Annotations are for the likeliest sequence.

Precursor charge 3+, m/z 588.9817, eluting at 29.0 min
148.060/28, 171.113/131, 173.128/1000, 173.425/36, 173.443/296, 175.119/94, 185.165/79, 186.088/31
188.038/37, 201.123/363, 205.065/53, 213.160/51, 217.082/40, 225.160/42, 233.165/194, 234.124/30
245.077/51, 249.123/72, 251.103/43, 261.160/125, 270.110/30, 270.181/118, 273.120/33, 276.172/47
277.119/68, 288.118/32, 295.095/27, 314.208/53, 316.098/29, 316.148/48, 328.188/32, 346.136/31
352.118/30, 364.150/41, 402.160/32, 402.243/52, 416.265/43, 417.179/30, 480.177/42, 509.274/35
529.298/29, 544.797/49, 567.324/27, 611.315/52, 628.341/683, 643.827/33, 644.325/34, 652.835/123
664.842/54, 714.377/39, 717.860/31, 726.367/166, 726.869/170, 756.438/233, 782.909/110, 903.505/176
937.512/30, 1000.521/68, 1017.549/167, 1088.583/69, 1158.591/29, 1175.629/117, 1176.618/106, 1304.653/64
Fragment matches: 175.119 [y1 +R], 402.243 [y3 +NI], 628.341 [y5 +PE], 756.438 [y6 +K], 903.505 [y7 +F], 1017.549 [y8 +N], 509.274 [y8++], 1088.583 [y9 +A], 544.797 [y9++], 1175.629 [y10 +S], 1304.653 [y11 +E], 652.835 [y11++], 726.367 [y12++ +F], 782.909 [y13++ +L], 201.123 [b2 +TV], 314.208 [b3 +L], 611.315 [y5-NH3], 1000.521 [y8-NH3], 1158.591 [y10-NH3], 643.827 [y11-H2O++], 644.325 [y11-NH3++], 717.860 [y12-NH3++], 173.128 [a2], 185.165 [int(VL-CO)], 186.088 [int(AN)], 213.160 [int(VL)], 217.082 [int(ES)], 233.165 [int(LF-CO)], 249.123 [int(FE-CO)], 261.160 [int(LF)], 270.110 [int(ESA-H2O)], 273.120 [int(SAN)], 276.172 [int(FK)], 277.119 [int(FE)], 288.118 [int(ESA)], 364.150 [int(FES)], 402.160 [int(ESAN)], 726.869 [y12++ isotope]
Candidates:
* TVLFESANFKPENIR [high]
Modifications: none; Elemental formula: C80H125N21O24; Monoisotopic mass: 1763.9206 Da; Precursor error: +1.5 ppm; Matched intensity: 77%; Cleavages seen: 11 of 14

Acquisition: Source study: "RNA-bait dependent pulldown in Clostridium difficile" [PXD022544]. Biological source: Clostridioides difficile 630. For digestion, trypsin was used. Instrument used: Orbitrap Fusion. Fragmentation used: HCD.